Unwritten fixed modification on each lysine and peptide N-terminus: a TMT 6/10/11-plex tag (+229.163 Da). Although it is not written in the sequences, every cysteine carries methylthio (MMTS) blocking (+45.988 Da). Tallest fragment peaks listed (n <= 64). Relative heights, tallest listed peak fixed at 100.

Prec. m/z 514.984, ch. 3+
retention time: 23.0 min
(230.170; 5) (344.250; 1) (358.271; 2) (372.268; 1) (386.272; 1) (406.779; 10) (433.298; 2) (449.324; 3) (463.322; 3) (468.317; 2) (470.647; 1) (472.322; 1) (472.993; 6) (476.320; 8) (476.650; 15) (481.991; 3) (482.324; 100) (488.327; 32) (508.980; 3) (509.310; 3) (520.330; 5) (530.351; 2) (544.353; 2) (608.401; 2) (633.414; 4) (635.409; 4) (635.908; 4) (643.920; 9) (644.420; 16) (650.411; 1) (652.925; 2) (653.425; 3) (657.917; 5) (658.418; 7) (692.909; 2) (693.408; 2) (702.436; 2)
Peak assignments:
* 230.170 = cleaved tag
* 372.268 = b2++
* 386.272 = b1+
* 406.779 = b3-H3PO4++
* 433.298 = y2+
* 463.322 = b4-H3PO4++
* 482.324 = p-H3PO4+++
* 508.980 = p-H2O+++
* 509.310 = p-NH3+++
* 520.330 = y3+
* 530.351 = y6-H3PO4++
* 633.414 = y4+
* 702.436 = y5-H3PO4+
Proposed peptides:
* RKS[Phospho]ISGK, probability 98%
Modified residues: phosphorylation on S3; Elemental formula: C56[13C]12H123N15[15N]3O19P; Bond coverage: 5 of 6; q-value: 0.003; Stretches of unproven order: G6-K7

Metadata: This sample is of Mus musculus origin. The study asks how the natural compound Corylin delays aging in mice, using proteome, phosphoproteome and lysine acetylome profiling of quadriceps, kidney and liver from male and female mice. Young, aged, and aged Corylin-treated mice are compared, with samples multiplexed by TMT 10-plex labeling alongside a pooled reference channel. These runs are the phosphoproteome part. Sample conditions: strain: C57BL/6J; material: quadriceps muscle; extract: TiO2 phosphopeptide enrichment (acetyl-lysine flow-through); sex: male; mixed groups: young, aged, aged + Corylin, pooled reference. Protease used: trypsin. The instrument used was Orbitrap Fusion Lumos.